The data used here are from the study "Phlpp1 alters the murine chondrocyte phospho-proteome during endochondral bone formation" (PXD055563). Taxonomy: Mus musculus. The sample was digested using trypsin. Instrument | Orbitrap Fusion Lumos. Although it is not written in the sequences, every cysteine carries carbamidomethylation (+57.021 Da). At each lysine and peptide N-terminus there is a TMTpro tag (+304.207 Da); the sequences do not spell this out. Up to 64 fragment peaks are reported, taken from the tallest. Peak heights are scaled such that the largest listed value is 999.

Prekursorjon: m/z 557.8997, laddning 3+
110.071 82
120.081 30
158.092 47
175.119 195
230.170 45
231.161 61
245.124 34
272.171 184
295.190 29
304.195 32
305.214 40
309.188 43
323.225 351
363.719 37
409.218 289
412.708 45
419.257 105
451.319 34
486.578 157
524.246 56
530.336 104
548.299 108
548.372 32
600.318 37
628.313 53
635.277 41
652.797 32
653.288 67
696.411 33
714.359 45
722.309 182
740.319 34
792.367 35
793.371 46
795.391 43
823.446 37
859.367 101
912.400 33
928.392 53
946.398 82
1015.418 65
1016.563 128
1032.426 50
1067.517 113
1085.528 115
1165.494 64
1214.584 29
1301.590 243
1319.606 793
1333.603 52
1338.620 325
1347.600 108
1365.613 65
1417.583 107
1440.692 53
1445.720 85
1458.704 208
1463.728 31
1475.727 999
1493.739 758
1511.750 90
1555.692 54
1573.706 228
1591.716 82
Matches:
1) RS(ph)SHS(ph)EDFSR	95%
Modified residues: phosphorylation on S2 and phosphorylation on S5
Chemical formula: C56[13C]7H101N19[15N]2O28P2
Calculated monoisotopic mass: 1670.6776 Da
Precursor mass error: -0.2 ppm
Cleavages seen: 6 of 9
Taxon: Mus musculus
Order not shown by the fragments: S3-S5, F8-S9
Assigned peaks:
110.071: immonium H
120.081: immonium F
158.092: y1-NH3
175.119: y1
231.161: b1^2+
245.124: y2-NH3
305.214: cleaved tag
309.188: b3-H3PO4^2+
409.218: y3
524.246: y4
530.336: b2-H3PO4
600.318: a2
628.313: b2
635.277: y5-H2O
653.288: y5
722.309: y6-H3PO4
859.367: y7-H3PO4
946.398: y8-H3PO4
1165.494: b7-H3PO4